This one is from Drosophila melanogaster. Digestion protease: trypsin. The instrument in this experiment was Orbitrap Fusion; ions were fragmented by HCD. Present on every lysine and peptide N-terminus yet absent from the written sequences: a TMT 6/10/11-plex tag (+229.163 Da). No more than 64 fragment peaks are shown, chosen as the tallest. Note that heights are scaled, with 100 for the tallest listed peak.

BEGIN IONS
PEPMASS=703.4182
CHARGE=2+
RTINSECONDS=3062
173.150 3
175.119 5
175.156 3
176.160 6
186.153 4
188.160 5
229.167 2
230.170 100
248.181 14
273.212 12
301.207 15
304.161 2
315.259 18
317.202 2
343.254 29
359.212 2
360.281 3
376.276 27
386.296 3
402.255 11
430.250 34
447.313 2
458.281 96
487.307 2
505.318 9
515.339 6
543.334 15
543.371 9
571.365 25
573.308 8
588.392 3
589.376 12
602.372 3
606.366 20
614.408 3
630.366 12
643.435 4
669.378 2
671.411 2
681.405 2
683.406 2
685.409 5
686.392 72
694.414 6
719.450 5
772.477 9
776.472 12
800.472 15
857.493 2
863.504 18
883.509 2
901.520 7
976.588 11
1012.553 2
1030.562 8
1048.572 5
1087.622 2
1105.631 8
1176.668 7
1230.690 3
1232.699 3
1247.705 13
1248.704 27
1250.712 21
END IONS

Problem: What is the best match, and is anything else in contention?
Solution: AELSGITEK
Confidence: 99%

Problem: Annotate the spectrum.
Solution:
230.170 intact tag
430.250 b2
376.276 y1
606.366 y3
863.504 y6
800.472 b6
301.207 b1
543.334 b3
630.366 b4
776.472 y5
273.212 a1
976.588 y7
402.255 a2
772.477 a6
505.318 y2
1030.562 b8
1105.631 y8
901.520 b7
694.414 prec-18^2
515.339 a3
719.450 y4
602.372 a4
1012.553 b8-18
883.509 b7-18
487.307 y2-18
669.378 b5-18
1087.622 y8-18

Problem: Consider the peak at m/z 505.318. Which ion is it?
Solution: m/z 505.318 = y2; the last 2 residues (EK), charge 1+.

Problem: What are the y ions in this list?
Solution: y1, y2, y3, y4, y5, y6, y7 and y8.

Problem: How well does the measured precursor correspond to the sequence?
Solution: m/z (calc) = 703.4188; error = -0.8 ppm.

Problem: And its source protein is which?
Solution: LD14127p (Polr1E, Q9VE94), residues 276 to 284.